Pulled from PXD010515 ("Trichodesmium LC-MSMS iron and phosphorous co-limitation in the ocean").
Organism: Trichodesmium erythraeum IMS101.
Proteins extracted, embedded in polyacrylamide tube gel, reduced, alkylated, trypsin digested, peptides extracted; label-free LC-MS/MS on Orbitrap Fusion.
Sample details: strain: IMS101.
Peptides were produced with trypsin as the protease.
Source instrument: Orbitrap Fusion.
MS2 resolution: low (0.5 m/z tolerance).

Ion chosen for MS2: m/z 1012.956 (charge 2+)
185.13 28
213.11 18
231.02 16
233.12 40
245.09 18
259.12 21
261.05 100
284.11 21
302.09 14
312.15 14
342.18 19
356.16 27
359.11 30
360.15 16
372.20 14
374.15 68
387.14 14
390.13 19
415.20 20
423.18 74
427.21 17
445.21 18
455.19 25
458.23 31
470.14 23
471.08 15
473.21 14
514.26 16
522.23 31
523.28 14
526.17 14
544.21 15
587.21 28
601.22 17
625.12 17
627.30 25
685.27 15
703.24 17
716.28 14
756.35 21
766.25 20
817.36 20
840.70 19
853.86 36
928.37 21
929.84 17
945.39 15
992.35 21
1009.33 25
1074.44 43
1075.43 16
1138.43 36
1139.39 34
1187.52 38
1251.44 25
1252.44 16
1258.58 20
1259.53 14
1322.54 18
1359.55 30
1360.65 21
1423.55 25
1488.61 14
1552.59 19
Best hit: EMLVETAIEQDDEVM(ox)EK
Match confidence: 0.99
Theoretical neutral mass: 2023.8966 Da
Matched intensity: 45%
Bonds covered: 11 of 16
Protein match: Elongation factor G 2 (fusA2, Q10W80)
Residues: 211-227
Measured neutral mass: 2023.897 Da
Order not fixed by the main ion series: E1-M2, Q10-D11, D12-E13, M15-K17
Fragment matches:
233.12  a2
259.12  y2-17
261.05  b2
356.16  b3-18
374.15  b3
423.18  y3
445.21  a4
455.19  b4-18
473.21  b4
522.23  y4
523.28  y4 M+1
685.27  b6-18
703.24  b6
756.35  b7-18
766.25  y6
992.35  y8-17
1009.33  y8
1138.43  y9
1251.44  y10
1252.44  y10 M+1
1322.54  y11
1423.55  y12
1552.59  y13